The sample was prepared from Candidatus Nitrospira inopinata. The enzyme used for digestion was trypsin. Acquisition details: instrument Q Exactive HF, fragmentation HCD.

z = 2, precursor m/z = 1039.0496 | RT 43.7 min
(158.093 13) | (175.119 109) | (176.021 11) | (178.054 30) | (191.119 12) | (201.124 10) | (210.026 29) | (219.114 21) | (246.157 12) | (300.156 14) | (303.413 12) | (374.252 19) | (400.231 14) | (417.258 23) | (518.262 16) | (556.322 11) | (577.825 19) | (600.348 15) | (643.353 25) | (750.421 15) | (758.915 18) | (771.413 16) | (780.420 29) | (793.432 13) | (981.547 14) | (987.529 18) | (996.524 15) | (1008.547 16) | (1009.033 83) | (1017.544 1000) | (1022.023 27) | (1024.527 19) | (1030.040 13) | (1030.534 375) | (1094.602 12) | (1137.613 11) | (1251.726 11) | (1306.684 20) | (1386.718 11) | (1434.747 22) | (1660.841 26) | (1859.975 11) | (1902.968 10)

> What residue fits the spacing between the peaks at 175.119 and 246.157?
The step is 71.038; alanine (A) has residue mass 71.037 and matches it.

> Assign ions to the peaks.
y1 +R (175.119) | y2 +A (246.157) | y3 +K[+43.0058] (417.258) | y5 +PE (643.353) | y6 +Q (771.413) | y9²⁺ +LNR (577.825) | y12²⁺ +LYE (780.420) | b2 +FA (219.114) | b5 +LGE (518.262) | b11 (1306.684) | b12 +Q (1434.747) | b14 +PE (1660.841) | b16 +K[+43.0058]A (1902.968) | y1-NH3 (158.093) | y3-NH3 (400.231) | y8-NH3 (1024.527) | y9-NH3 (1137.613) | a2 (191.119) | parent-H2O²⁺ (1030.040) | parent-NH3²⁺ (1030.534) | int(LGE) (300.156)

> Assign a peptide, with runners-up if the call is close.
FALGELYELNRQPEK[+43.0058]AR
Conf.: 90%